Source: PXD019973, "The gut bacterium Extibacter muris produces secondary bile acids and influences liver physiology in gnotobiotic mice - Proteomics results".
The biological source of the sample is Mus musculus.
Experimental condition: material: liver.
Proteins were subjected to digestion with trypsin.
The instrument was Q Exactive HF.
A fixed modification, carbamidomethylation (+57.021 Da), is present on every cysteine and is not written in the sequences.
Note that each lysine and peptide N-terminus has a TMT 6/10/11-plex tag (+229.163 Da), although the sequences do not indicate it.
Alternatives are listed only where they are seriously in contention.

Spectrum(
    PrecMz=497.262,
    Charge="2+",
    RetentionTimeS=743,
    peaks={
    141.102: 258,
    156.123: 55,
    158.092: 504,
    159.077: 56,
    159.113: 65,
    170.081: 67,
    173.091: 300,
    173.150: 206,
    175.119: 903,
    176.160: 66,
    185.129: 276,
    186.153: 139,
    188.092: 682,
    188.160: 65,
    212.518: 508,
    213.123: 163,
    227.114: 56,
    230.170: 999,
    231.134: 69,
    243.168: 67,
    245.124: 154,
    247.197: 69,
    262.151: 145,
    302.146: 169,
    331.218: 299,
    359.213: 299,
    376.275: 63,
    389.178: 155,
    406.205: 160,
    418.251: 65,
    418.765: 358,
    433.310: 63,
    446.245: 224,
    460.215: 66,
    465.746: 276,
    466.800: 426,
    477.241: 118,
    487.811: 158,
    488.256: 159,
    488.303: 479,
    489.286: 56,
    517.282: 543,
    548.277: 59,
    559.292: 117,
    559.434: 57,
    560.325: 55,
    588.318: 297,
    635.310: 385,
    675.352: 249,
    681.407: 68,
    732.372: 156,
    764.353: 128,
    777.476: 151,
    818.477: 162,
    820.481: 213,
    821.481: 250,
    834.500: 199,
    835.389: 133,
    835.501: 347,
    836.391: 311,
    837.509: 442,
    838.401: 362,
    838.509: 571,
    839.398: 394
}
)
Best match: ESAASGSR - 0.99
Molecular formula: C36[13C]4H69N12[15N]O16 | Theoretical neutral mass: 992.5090 Da | Organism: Mus musculus | Observed mass: 992.509 Da | Order not fixed by the main ion series: none
Assigned peaks: [(158.09, "y1-NH3"), (175.12, "y1"), (230.17, "tag ion"), (245.12, "y2-NH3"), (262.15, "y2"), (302.15, "y3-NH3"), (331.22, "a1"), (359.21, "b1"), (389.18, "y4-NH3"), (406.21, "y4"), (418.25, "a2"), (446.25, "b2"), (460.22, "y5-NH3"), (477.24, "y5"), (488.26, "precursor-H2O++"), (489.29, "a3"), (517.28, "b3"), (548.28, "y6"), (560.33, "a4"), (588.32, "b4"), (635.31, "y7"), (675.35, "b5"), (732.37, "b6")]